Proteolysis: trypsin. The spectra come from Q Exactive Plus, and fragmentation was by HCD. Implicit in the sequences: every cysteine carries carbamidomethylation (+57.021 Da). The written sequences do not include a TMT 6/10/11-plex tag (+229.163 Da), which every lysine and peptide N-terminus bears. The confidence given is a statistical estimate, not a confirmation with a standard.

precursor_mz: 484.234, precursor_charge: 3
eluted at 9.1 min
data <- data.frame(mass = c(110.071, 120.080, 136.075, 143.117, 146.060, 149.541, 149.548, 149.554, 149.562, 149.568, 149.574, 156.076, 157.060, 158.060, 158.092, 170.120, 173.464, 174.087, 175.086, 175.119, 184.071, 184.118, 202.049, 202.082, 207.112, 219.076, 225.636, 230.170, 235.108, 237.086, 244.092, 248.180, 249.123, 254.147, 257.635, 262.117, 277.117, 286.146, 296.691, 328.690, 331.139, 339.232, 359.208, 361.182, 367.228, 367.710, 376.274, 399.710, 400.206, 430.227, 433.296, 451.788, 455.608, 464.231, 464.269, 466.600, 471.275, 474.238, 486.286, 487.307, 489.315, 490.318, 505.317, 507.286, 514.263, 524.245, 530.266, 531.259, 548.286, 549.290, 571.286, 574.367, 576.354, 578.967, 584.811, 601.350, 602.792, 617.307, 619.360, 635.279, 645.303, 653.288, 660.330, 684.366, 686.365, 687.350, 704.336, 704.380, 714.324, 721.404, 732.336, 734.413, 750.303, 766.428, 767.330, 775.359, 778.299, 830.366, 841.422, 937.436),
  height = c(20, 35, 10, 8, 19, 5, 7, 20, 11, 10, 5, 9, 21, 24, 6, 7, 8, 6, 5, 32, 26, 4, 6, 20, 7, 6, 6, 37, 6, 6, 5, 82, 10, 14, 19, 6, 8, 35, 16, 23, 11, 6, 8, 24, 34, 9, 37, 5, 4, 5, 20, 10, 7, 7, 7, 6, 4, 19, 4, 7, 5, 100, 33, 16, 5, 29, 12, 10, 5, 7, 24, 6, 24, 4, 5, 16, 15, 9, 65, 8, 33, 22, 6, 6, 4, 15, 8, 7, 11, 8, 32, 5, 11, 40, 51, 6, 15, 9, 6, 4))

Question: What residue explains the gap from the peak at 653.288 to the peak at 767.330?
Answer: The gap amounts to 114.042; the matching residue is asparagine (N) at residue mass 114.043.

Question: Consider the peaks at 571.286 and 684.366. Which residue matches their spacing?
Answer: They sit 113.080 apart, and that matches leucine or isoleucine (L/I) (residue mass 113.084).

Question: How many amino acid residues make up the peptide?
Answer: 10 amino acid residues.

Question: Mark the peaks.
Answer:
* 175.119 = y1 +R
* 361.182 = y3 +AD
* 524.245 = y4 +Y
* 653.288 = y5 +E
* 767.330 = y6 +N
* 937.436 = y8 +GL
* 367.228 = b1 +H
* 184.118 = b1^2
* 514.263 = b2 +M(ox)
* 257.635 = b2^2
* 571.286 = b3 +G
* 286.146 = b3^2
* 684.366 = b4 +L
* 399.710 = b5^2 +N
* 464.231 = b6^2 +E
* 158.092 = y1-17
* 635.279 = y5-18
* 750.303 = y6-17
* 507.286 = b3-64
* 734.413 = b5-64
* 339.232 = a1
* 110.071 = imm. H
* 136.075 = imm. Y
* 230.170 = whole tag

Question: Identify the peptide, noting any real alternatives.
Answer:
#1 HM(ox)GLNEYADR [almost certain, 99%]

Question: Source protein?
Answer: Isocitrate dehydrogenase [NAD] subunit 2, mitochondrial (CTHT_0033640, G0S5U4, Chaetomium thermophilum), residues 337 to 346.